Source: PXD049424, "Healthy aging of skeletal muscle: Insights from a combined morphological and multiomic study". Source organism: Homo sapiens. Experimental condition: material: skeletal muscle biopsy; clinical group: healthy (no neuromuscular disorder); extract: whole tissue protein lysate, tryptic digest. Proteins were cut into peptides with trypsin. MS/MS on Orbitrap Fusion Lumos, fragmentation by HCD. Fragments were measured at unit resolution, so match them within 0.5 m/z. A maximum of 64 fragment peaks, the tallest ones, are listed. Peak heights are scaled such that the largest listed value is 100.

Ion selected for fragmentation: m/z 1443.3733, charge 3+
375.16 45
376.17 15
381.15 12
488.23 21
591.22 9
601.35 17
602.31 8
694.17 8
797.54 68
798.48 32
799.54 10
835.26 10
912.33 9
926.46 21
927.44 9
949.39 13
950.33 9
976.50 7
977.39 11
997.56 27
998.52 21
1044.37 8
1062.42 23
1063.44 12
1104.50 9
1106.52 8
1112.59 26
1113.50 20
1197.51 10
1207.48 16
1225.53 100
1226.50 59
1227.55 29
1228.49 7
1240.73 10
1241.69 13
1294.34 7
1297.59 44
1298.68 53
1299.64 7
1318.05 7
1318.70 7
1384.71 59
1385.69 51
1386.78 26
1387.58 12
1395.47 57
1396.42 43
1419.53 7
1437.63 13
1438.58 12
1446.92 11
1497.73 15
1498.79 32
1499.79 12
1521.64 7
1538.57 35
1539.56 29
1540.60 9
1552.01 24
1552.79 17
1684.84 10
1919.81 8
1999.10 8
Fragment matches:
  375.16 y3
  376.17 y3 M+1
  488.23 y4
  591.22 b5
  601.35 y5
  602.31 y5 M+1
  797.54 y7
  798.48 y7 M+1
  926.46 y8
  927.44 y8 M+1
  949.39 b8
  950.33 b8 M+1
  997.56 y9
  998.52 y9 M+1
  1044.37 b19²⁺ or b9-H2O
  1062.42 b9
  1063.44 b9 M+1
  1112.59 y10
  1113.50 y10 M+1
  1197.51 a10
  1207.48 b10-H2O
  1225.53 b10
  1226.50 b10 M+1
  1240.73 y11
  1297.59 y12
  1318.05 y24²⁺
  1384.71 y13
  1385.69 y13 M+1
  1395.47 y26²⁺
  1419.53 b12-H2O
  1437.63 b12
  1438.58 b12 M+1
  1497.73 y14
  1521.64 b13-NH3
  1538.57 b13
  1539.56 b13 M+1
  1552.01 y29²⁺
Candidate: KSDLFQDDLYPDTPGPEPALEADEWLSGQDAEPVLISLR picked at isotope +1
How sure: 0.80
Close rivals: KSDLFQDDLYPDTPGPEPALEADEWLSGQ[+0.9840]DAEPVLISLR, 0.10
Species: Homo sapiens
Measured neutral mass: 4327.098 Da (M+1 peak)